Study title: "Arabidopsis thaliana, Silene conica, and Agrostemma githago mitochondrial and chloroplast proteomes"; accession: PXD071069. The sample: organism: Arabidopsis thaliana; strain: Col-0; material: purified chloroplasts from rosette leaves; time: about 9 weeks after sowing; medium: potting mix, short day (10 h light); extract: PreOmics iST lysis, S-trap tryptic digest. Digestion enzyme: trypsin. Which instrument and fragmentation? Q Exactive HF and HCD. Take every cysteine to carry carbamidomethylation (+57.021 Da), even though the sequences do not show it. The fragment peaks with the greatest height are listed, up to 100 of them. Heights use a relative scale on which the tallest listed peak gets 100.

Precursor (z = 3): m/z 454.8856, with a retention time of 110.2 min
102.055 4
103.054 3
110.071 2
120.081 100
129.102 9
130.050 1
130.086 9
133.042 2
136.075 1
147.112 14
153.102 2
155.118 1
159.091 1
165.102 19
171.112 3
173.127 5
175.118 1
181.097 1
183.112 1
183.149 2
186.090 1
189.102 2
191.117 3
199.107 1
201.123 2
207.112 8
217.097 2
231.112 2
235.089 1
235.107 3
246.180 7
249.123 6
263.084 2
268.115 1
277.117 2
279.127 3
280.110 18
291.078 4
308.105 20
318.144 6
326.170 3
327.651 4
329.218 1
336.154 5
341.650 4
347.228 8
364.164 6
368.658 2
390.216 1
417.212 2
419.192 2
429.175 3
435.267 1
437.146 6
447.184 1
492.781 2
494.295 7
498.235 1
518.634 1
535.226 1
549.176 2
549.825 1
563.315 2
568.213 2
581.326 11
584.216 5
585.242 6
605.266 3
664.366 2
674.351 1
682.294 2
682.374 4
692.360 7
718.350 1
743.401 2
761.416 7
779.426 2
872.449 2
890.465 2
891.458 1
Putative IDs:
1. FCFEPTSFTVK 99%
Modifications: only the fixed ones; Chemical formula: C64H91N13O18S; Share of listed intensity explained: 71%; Bonds covered: 8 of 10; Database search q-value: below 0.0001
Peak annotations:
Imm-F: 120.081
b_2: 308.105
a_2: 280.110
y_1: 147.112
y_5: 581.326
y_1-H2O: 129.102
y_1-NH3: 130.086
y_3: 347.228
int(SF-CO): 207.112
y_2: 246.180
y_7-H2O: 761.416
y_4: 494.295
int(FT): 249.123
int(CFE): 437.146
int(TSF-H2O): 318.144
b_4: 584.216
int(TSF): 336.154
int(TV-CO): 173.127
Imm-E: 102.055
y_6: 682.374
int(SF): 235.107
int(PT-CO): 171.112
int(FE): 277.117
y_6-H2O: 664.366
int(FT-H2O): 231.112
int(SF-H2O): 217.097
y_5-H2O: 563.315
int(TV): 201.123
Imm-C(cam): 133.042
y_8-H2O: 890.465
y_7: 779.426
int(PT): 199.107
y_7^2: 390.216
int(TV-H2O): 183.112
int(PT-H2O): 181.097
y_3-H2O: 329.218